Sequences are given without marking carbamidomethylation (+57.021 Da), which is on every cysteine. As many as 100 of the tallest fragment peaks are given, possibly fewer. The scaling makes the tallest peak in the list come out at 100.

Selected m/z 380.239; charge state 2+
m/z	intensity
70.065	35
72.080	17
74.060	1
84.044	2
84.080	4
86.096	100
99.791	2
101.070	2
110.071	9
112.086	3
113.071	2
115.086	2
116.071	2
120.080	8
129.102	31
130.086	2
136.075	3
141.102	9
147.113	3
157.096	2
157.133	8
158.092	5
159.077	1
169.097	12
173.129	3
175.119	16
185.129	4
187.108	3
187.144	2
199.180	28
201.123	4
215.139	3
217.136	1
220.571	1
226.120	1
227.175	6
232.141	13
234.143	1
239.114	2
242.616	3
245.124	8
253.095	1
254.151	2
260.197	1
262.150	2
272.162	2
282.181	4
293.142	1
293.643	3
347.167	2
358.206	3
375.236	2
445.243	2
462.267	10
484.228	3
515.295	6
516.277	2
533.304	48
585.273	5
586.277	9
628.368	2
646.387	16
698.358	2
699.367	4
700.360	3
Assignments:
* 86.10 = immonium L/I
* 112.09 = immonium R-NH3
* 157.13 = internal LA-CO
* 158.09 = y1-NH3
* 159.08 = internal AS
* 173.13 = internal SL-CO
* 175.12 = y1
* 185.13 = internal LA
* 199.18 = a2
* 201.12 = internal SL
* 227.18 = b2
* 245.12 = y2-NH3
* 262.15 = y2
* 272.16 = internal LAS
* 358.21 = y3-NH3
* 375.24 = y3
* 445.24 = y4-NH3
* 462.27 = y4
* 515.30 = y5-H2O
* 516.28 = y5-NH3
* 533.30 = y5
* 646.39 = y6
Top hit: LLASLSR [secure, 99%]
Molecular formula: C33H62N10O10
Calculated monoisotopic mass: 758.4650 Da
Share of listed intensity explained: 55%
Cleavages seen: 6 of 6
Observed mass: 758.463 Da
Stretches of unproven order: none
Probable co-eluting peptide: GVPALITHDGR, 3+, precursor 379.21. Ions: b2 157.10, y2 232.14, b3 254.15, y3 347.17, y4 484.23, y5 585.27, y6 698.36

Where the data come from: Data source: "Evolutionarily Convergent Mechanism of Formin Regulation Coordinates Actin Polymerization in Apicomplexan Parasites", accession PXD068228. Sample origin: Toxoplasma gondii ME49. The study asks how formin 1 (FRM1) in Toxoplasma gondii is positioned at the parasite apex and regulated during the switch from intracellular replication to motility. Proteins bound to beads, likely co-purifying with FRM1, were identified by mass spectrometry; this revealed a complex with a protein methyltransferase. Digestion protease: trypsin. Instrument | Orbitrap Eclipse.